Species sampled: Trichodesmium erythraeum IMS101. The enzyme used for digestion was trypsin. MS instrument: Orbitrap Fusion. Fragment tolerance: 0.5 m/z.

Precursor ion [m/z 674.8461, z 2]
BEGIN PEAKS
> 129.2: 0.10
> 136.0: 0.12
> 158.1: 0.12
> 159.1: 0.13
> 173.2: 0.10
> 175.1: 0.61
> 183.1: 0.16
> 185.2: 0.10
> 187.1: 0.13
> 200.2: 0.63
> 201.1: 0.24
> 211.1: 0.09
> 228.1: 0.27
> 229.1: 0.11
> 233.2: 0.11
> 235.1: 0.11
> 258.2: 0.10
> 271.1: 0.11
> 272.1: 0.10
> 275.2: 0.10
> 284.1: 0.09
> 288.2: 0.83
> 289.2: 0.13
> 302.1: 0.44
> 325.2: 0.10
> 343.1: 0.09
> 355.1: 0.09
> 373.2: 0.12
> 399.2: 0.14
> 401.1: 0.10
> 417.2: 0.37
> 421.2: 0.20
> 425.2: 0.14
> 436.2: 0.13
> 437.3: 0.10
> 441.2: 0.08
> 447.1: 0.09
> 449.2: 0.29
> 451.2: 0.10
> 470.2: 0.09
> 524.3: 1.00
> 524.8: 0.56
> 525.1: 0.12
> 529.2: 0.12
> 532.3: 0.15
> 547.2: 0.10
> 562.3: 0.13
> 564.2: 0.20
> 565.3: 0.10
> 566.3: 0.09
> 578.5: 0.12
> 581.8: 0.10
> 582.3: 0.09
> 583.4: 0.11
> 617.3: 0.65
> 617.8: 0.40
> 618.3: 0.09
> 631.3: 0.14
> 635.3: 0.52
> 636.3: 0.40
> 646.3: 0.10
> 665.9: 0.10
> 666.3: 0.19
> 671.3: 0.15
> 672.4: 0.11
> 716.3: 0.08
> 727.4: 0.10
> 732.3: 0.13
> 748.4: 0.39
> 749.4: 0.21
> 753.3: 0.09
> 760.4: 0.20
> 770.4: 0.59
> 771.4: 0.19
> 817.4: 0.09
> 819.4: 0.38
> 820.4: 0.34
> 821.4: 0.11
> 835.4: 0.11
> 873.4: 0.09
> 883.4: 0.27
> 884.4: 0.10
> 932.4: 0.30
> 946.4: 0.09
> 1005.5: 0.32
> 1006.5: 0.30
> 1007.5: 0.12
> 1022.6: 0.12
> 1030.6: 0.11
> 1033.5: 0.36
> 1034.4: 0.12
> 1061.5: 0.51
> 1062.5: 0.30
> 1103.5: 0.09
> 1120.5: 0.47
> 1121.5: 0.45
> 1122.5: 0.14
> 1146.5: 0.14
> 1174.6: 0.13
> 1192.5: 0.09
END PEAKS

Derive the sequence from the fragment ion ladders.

At charge 2+, a precursor m/z of 674.8461 gives a neutral mass of 1347.678 Da.

Series: y; read from: C-terminus; start: water plus a proton (19.018):
y1 175.1: +156.1 = R
y2 288.2: +113.1 = L/I
y3 417.2: +129.0 = E
y4 532.3: +115.1 = D
Last y -> MH+ (whole peptide): 816.4 = a gap, not read here

b series, N-terminal end first, starting from the mass of a proton (1.007):
b ion 187.1: +186.1 = a gap that may be W, or A + D, or E + G, or S + V (this step gives no order)
b ion 302.1: +115.0 = D
b ion 449.2: +147.1 = F
b ion 562.3: +113.1 = L/I
b ion 817.4: +255.1 = a gap that may be R + V (this step gives no order)
b ion 932.4: +115.0 = D
b ion 1061.5: +129.1 = E
b ion 1174.6: +113.1 = L/I
Subtracting water and the last b ion from MH+: 156.1 = R

Putting the steps together: (186.1 Da)DFL(255.1 Da)DELR. This is not a full sequence. Leu and Ile weigh the same, so both are written L.

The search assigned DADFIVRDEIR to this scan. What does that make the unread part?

- DA: calculated 186.064, observed 186.1
- VR: calculated 255.170, observed 255.1
Whole peptide: calculated 1347.678 Da, measured 1347.678.

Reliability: 99%
Peak identities: y1-NH3 at 158.1; a2 at 159.1; y1 at 175.1; b2 at 187.1; b3-H2O at 284.1; y2 at 288.2; b3 at 302.1; y3-H2O at 399.2; y3 at 417.2; a4 at 421.2; b4 at 449.2; y8(2+) at 524.3; y4 at 532.3; b5 at 562.3; y9(2+) at 581.8; y10(2+) at 617.3; precursor-H2O(2+) at 665.9; b7 at 817.4; b8 at 932.4; y8-NH3 at 1030.6; b9 at 1061.5; b9+i at 1062.5; b10 at 1174.6